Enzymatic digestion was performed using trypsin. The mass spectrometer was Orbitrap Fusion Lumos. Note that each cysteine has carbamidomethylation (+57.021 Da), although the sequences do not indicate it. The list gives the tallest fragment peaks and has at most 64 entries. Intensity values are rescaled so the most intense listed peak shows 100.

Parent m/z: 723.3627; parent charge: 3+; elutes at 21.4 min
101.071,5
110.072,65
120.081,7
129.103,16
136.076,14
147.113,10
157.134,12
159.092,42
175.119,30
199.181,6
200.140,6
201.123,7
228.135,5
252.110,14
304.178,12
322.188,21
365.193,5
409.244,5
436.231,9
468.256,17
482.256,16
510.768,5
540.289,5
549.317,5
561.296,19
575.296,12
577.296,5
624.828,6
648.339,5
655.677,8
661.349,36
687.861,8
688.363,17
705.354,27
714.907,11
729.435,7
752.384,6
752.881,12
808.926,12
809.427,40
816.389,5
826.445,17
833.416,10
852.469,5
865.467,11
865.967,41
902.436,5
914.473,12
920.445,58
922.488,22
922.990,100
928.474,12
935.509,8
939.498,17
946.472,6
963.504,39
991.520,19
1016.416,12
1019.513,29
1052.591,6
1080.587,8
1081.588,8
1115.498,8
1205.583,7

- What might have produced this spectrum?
  #1 LDLDRVNHWVSQGASLSDR | high

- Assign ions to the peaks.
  {"y1": 175.12, "y5": 577.30, "y6": 648.34, "y7": 705.35, "y8": 833.42, "y9": 920.45, "y10": 1019.51, "y11": 1205.58, "b7": 826.45, "b8": 963.50, "b8 2+": 482.26, "b9 2+": 575.30, "b10 2+": 624.83, "y8-NH3": 816.39, "y9-H2O": 902.44, "b8-NH3": 946.47, "a2": 201.12, "a8": 935.51, "internal-NH": 252.11, "Imm-Q": 101.07, "Imm-H": 110.07, "Imm-W": 159.09}

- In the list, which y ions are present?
  y1, y5, y6, y7, y8, y9, y10 and y11.

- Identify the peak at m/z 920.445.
  The peak at m/z 920.445 is y9: the last 9 residues (SQGASLSDR), charge 1+.